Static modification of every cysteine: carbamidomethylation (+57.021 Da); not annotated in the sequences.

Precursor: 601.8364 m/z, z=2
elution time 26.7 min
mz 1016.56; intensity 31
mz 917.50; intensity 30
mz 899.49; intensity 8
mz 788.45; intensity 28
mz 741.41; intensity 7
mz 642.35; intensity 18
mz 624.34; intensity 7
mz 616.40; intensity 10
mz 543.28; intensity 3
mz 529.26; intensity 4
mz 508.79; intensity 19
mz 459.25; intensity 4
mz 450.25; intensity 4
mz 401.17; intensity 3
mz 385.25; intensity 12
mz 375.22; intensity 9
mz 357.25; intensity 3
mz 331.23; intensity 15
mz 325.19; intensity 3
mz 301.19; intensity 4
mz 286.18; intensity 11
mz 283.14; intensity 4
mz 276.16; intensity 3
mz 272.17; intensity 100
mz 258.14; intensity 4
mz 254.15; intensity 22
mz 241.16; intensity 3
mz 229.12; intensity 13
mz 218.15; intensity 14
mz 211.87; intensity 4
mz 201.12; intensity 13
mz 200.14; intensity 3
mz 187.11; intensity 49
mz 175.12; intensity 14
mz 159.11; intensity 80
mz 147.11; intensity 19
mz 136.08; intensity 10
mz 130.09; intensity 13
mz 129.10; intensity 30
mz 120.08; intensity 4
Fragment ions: 147.11: y1+; 276.16: y2+; 375.22: y3+; 616.40: y5+; 788.45: y7+; 917.50: y8+; 459.25: y8++; 1016.56: y9+; 508.79: y9++; 187.11: b2+; 286.18: b3+; 129.10: y1-H2O+; 130.09: y1-NH3+; 258.14: y2-H2O+; 450.25: y8-H2O++; 159.11: a2+; 201.12: internal-VE-CO; 229.12: internal-VE; 401.17: internal-VEGD
Sequences that fit: {"SVVEGDKIVEK": "near certain"}
PTMs: none; Molecular formula: C52H91N13O19; Mass error: +2.4 ppm; Share of listed intensity explained: 59%; Bond coverage: 7 of 10; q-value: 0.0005; Protein's organism: Clostridioides difficile; Observed mass: 1201.658 Da; Residues the ladder does not order: S1-V2, G5-D6, K7-I8

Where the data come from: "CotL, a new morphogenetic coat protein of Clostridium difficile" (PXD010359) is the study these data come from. The sample comes from Clostridioides difficile 630. The sample: strain: 630; material: spores; extract: total spore proteins, urea 8 M. Protease: trypsin. These are HCD spectra acquired on Q Exactive HF.